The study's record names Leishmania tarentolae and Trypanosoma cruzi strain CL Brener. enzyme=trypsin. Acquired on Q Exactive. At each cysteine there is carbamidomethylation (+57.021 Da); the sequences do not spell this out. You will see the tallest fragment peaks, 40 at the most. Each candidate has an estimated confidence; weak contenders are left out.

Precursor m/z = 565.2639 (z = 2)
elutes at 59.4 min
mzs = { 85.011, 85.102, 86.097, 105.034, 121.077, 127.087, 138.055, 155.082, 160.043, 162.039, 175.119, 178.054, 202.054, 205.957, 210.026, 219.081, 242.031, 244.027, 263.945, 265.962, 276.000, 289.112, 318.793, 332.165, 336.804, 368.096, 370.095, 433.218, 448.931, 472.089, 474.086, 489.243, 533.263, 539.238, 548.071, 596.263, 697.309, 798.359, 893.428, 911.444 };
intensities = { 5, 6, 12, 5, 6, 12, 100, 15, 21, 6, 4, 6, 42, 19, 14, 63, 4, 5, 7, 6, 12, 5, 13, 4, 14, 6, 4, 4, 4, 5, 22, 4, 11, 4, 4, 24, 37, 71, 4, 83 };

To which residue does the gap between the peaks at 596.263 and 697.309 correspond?
The peaks are 101.046 apart, matching threonine (T) with residue mass 101.048.

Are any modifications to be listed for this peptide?
Yep: oxidation on M2.

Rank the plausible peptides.
AM[+15.9949]LTTGCGFR 90%

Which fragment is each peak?
ion	m/z
immonium L/I	86.097
b(2)-CH4SO+	155.082
y(1)+	175.119
b(2)+	219.081
b(3)+	332.165
b(4)+	433.218
p-CH4SO++	533.263
y(4)+	539.238
y(5)+	596.263
y(6)+	697.309
y(7)+	798.359
y(8)-H2O+	893.428
y(8)+	911.444

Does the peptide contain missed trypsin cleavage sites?
The peptide contains none.

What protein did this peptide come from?
Ribosomal protein S27, putative (Tc00.1047053506963.14, Q4DN73, Trypanosoma cruzi), residues 72 to 81.

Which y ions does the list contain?
y1, y4, y5, y6, y7 and y8.

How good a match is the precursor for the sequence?
Referenced to the computed m/z of 565.2601, the error is +6.8 ppm.